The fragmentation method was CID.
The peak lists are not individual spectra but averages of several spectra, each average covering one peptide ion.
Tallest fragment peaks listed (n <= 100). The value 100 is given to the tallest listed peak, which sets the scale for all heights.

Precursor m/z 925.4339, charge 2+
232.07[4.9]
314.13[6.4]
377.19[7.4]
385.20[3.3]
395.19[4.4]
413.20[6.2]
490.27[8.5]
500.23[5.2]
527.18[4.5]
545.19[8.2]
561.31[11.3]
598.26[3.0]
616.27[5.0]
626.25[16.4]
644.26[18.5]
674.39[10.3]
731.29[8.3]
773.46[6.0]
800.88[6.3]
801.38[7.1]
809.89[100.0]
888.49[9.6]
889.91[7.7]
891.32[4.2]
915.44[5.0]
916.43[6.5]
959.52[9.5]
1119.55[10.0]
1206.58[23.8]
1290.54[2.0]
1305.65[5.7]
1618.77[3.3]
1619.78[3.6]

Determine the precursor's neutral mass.
Computed: 1848.853 Da. Method: (m/z − 1.00728) × 2.

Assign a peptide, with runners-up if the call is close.
AC[Carbamidomethyl]PDTVSC[Carbamidomethyl]ADVLALMAR (prob. 0.99)

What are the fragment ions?
b2: 232.07
int PDT: 314.13
y3: 377.19
int PDTV: 413.20
y4: 490.27
int PDTVS: 500.23
b5-H2O: 527.18
b5: 545.19
y5: 561.31
a6: 616.27
b6-H2O: 626.25
b6: 644.26
y6: 674.39
b7: 731.29
y7: 773.46
y15-H2O++: 800.88
y15-H2O++ isotope: 801.38
y15++: 809.89
y8: 888.49
y16++: 889.91
b8: 891.32
y9: 959.52
y10: 1119.55
y11: 1206.58
y12: 1305.65
y15: 1618.77
y15 isotope: 1619.78

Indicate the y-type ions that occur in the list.
y3, y4, y5, y6, y7, y8, y9, y10, y11, y12, y15 and y16.